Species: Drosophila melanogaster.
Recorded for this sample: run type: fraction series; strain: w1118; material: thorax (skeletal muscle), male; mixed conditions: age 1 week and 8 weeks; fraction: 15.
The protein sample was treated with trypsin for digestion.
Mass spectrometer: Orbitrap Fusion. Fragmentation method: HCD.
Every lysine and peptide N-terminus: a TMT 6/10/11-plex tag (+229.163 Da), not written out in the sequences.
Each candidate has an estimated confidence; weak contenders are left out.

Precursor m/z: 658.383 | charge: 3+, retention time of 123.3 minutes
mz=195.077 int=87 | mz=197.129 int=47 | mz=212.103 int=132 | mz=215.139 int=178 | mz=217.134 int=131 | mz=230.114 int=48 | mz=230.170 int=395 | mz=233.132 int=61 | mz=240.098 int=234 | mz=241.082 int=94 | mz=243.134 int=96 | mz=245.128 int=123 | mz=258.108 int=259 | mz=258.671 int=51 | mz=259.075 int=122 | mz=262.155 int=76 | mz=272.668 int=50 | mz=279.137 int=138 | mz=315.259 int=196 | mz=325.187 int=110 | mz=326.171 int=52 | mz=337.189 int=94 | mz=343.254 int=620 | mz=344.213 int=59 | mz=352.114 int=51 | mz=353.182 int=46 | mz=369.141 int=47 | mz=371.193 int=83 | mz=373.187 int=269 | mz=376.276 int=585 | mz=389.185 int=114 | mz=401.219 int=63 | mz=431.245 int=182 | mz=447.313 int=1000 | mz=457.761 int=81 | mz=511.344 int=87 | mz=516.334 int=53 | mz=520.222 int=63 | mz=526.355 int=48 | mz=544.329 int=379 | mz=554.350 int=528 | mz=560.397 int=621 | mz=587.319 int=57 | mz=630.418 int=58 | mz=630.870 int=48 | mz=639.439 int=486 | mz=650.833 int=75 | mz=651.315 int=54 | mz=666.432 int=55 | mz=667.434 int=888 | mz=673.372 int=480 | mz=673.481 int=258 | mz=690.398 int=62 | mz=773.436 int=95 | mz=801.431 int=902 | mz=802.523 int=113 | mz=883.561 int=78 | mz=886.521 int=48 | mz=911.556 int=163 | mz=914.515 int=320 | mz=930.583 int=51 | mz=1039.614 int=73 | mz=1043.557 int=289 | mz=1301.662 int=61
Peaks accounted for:
376.276 y1 +K
447.313 y2 +A
560.397 y3 +L
673.481 y4 +L
802.523 y5 +E
930.583 y6 +Q
344.213 b1 +N
431.245 b2 +S
544.329 b3 +I
673.372 b4 +E
801.431 b5 +Q
914.515 b6 +L
1043.557 b7 +E
516.334 a3
773.436 a5
886.521 a6
215.139 int IE-CO
230.114 int EQ-CO
240.098 int EQ-H2O
243.134 int IE
258.108 int EQ
353.182 int IEQ-H2O
371.193 int IEQ
230.170 tag ion
Top candidate: NSIEQLEQELLAK (99%)
Mods: only the fixed ones; Taxon: Drosophila melanogaster; Residues the ladder does not order: none